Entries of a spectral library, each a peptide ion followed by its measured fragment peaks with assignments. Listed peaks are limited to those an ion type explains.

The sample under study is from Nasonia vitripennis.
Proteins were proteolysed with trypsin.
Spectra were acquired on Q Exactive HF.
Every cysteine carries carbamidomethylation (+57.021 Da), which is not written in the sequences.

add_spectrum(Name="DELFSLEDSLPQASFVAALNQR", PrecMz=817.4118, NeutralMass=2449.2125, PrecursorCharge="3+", mzs=np.array([173.1279, 175.1188, 201.1223, 215.1385, 217.0802, 226.1181, 235.1070, 242.1487, 243.1322, 245.0759, 297.1546, 303.1746, 358.1594, 384.1847, 417.2190, 445.1915, 477.2350, 505.2300, 530.3027, 574.2457, 592.2598, 601.3405, 642.8402, 651.3492, 672.3762, 687.3324, 705.3500, 771.4459, 834.3857, 918.5134, 1005.5465, 1018.4276, 1036.4485, 1076.5792, 1131.5188, 1204.6343, 1284.6698, 1301.6952]), intensities=np.array([10, 10, 9, 13, 15, 37, 7, 8, 10, 61, 19, 8, 56, 8, 33, 8, 6, 14, 32, 9, 11, 58, 9, 32, 100, 11, 10, 64, 9, 31, 46, 10, 7, 35, 12, 7, 7, 57]), assignment=["int SL-CO", "y(1)", "int SL", "int EL-CO", "a(2)", "int PQ", "int FS", "int VAA", "int EL", "b(2)", "int PQA", "y(2)", "b(3)", "int PQAS", "y(3)", "int SLED", "a(4)", "b(4)", "y(4)", "b(5)-H2O", "b(5)", "y(5)", "y(12)-NH3²⁺", "y(12)²⁺", "y(6)", "b(6)-H2O", "b(6)", "y(7)", "b(7)", "y(8)", "y(9)", "b(9)-H2O", "b(9)", "y(10)", "b(10)-H2O", "y(11)", "y(12)-NH3", "y(12)"])
Confidence: 99%

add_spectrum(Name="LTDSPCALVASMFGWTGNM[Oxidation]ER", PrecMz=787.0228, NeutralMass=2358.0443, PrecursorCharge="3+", mzs=np.array([171.1131, 175.1191, 185.1287, 187.1438, 197.1291, 215.1394, 417.2000, 442.2114, 558.2634, 565.2416, 612.3182, 622.2598, 659.3064, 723.3078, 727.3200, 745.3115, 840.3941, 845.3832, 858.3943, 902.4065, 909.3871, 939.4593, 957.4719, 966.4064, 1049.4805, 1097.5353, 1113.4728, 1331.5636]), intensities=np.array([14, 33, 11, 20, 13, 27, 11, 13, 46, 14, 14, 97, 47, 100, 14, 21, 17, 27, 45, 68, 36, 13, 28, 100, 41, 36, 49, 13]), assignment=["int VA", "y(1)", "int AL", "a(2)", "b(2)-H2O", "b(2)", "b(4)", "int PCAL", "y(5)-CH4SO", "y(4)", "int PCALVA", "y(5)", "y(6)-CH4SO", "y(6)", "b(7)-H2O", "b(7)", "b(8)-H2O", "y(7)-CH4SO", "b(8)", "y(8)-CH4SO", "y(7)", "b(9)-H2O", "b(9)", "y(8)", "y(9)-CH4SO", "b(11)-H2O", "y(9)", "y(11)"])
Confidence: 99%

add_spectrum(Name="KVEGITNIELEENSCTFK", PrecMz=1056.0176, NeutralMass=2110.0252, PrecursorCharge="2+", mzs=np.array([147.1121, 228.1694, 294.1821, 339.2019, 357.2134, 395.2267, 499.3226, 527.3170, 555.2556, 628.3641, 642.2918, 725.3782, 742.4050, 756.3334, 838.4596, 855.4962, 885.3684, 984.5262, 1014.4135, 1047.0099, 1047.5093, 1097.6278, 1127.5059, 1226.6547, 1238.5156, 1239.5259, 1256.5405, 1369.6233, 1483.6675, 1567.6737, 1584.7175, 1754.8197, 1883.8862, 1982.9078]), intensities=np.array([15, 7, 25, 16, 22, 18, 32, 53, 13, 22, 17, 7, 17, 31, 12, 33, 34, 23, 44, 32, 56, 24, 49, 17, 7, 11, 100, 41, 42, 12, 90, 36, 28, 7]), assignment=["y(1)", "b(2)", "y(2)", "b(3)-H2O", "b(3)", "y(3)", "a(5)", "b(5)", "y(4)", "b(6)", "y(5)", "b(7)-NH3", "b(7)", "y(6)", "b(8)-NH3", "b(8)", "y(7)", "b(9)", "y(8)", "precursor-H2O²⁺", "precursor-NH3²⁺", "b(10)", "y(9)", "b(11)", "y(10)-H2O", "y(10)-NH3", "y(10)", "y(11)", "y(12)", "y(13)-NH3", "y(13)", "y(15)", "y(16)", "y(17)"])
Confidence: 99%